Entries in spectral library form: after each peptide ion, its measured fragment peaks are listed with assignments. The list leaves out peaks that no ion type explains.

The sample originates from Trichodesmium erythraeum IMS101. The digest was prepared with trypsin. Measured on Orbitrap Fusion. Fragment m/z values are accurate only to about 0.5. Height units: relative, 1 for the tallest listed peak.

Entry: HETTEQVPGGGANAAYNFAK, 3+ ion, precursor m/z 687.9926
136.15	0.247 [imm Y],
218.16	0.208 [y2],
249.14	0.378 [b2-H2O],
267.09	0.379 [b2],
340.18	0.275 [a3],
451.19	0.299 [b4-H2O],
479.19	0.255 [y4],
580.23	0.317 [b5-H2O],
598.21	0.763 [b5],
599.27	0.292 [b5 isotope],
619.28	0.366 [y13²⁺],
642.31	0.306 [y5],
713.31	0.437 [y6],
714.38	0.248 [y6 isotope],
726.26	1.000 [b6],
784.32	0.361 [y7],
785.37	0.216 [y7 isotope],
797.35	0.321 [y16²⁺ or a7],
825.36	0.507 [b7],
898.43	0.264 [y8],
1140.55	0.471 [y12],
1237.60	0.384 [y13]
Probability: 99%

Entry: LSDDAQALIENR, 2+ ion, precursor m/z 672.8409
173.19	0.171 [a2],
175.11	0.144 [y1],
201.16	0.174 [b2],
272.16	0.114 [y2-NH3],
289.18	0.348 [y2],
298.17	0.103 [b3-H2O],
316.13	0.064 [b3],
401.16	0.069 [y3-NH3],
413.20	0.085 [b4-H2O or y7-H2O²⁺],
418.18	0.335 [y3],
419.20	0.075 [y3 isotope],
431.14	0.100 [b4],
474.25	0.161 [a5],
484.21	0.077 [b5-H2O],
502.17	0.074 [b5],
515.30	0.135 [y9²⁺],
531.27	0.483 [y4],
532.28	0.115 [y4 isotope],
644.33	0.566 [y5],
645.34	0.152 [y5 isotope],
715.37	1.000 [y6],
716.38	0.354 [y6 isotope],
825.40	0.084 [y7-H2O],
826.39	0.210 [y7-NH3],
827.38	0.074 [y7-NH3 isotope],
843.43	0.679 [y7],
844.40	0.280 [y7 isotope],
914.48	0.401 [y8],
915.46	0.217 [y8 isotope],
1029.49	0.260 [y9],
1030.45	0.126 [y9 isotope],
1144.49	0.330 [y10],
1145.47	0.198 [y10 isotope],
1231.53	0.212 [y11],
1232.52	0.158 [y11 isotope]
Probability: 99%

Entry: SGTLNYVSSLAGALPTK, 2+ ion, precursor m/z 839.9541
228.06	0.207 [b3-H2O],
246.17	0.249 [b3],
327.16	0.261 [y3-H2O],
341.17	0.216 [b4-H2O],
345.21	1.000 [y3],
456.19	0.292 [b5-NH3],
458.24	0.563 [y4],
586.32	0.303 [y6],
619.28	0.244 [b6-NH3],
657.30	0.200 [y7],
735.28	0.161 [b7],
857.33	0.261 [y9],
891.30	0.283 [b9-H2O],
944.48	0.542 [y10],
945.51	0.369 [y10 isotope],
1043.56	0.453 [y11],
1044.55	0.267 [y11 isotope],
1206.62	0.162 [y12]
Probability: 99%

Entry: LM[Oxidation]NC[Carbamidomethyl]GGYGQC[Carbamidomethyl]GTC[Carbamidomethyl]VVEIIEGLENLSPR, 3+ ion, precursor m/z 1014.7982
261.10	0.114 [b2],
272.18	0.477 [y2],
342.14	0.133 [y3-NH3],
359.13	0.545 [y3],
507.16	0.092 [a4],
535.12	0.083 [b4],
586.33	0.438 [y5],
587.21	0.188 [y5 isotope],
649.16	0.156 [b6],
715.36	0.326 [y6],
812.31	0.200 [b7],
828.42	0.211 [y7],
885.45	1.000 [y8],
886.42	0.349 [y8 isotope],
997.45	0.103 [b9 or y9-NH3],
1127.57	0.421 [y10],
1128.57	0.222 [y10 isotope],
1240.60	0.273 [y11],
1241.60	0.127 [y11 isotope],
1352.71	0.102 [y12-NH3],
1369.66	0.221 [y12],
1370.47	0.099 [y12 isotope]
Probability: 99%